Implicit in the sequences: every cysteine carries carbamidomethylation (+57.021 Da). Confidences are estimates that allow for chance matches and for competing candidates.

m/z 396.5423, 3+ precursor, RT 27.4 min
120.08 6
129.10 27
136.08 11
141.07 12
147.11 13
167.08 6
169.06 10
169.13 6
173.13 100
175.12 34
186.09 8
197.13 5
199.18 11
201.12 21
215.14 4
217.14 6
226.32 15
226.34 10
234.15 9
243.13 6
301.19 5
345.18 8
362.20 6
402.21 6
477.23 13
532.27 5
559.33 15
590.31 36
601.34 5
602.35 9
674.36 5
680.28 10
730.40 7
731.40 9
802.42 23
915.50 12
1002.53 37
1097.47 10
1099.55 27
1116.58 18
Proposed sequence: ANSLQDRIDR (confident)
PTMs: none
Explained intensity: 32%
Bonds covered: 7 of 9
Observed mass: 1186.605 Da
Fragment matches: b2-NH3 169.06; y1 175.12; b2 186.09; y4 559.33; y5 674.36; y6 802.42; y7 915.50; y8 1002.53; y9-NH3 1099.55; y9 1116.58

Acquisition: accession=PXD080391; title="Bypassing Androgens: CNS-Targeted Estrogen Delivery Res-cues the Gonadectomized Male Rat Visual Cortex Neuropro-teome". Sample from Rattus norvegicus. Digestion of the proteins employed trypsin. MS/MS acquired on Orbitrap Exploris 480.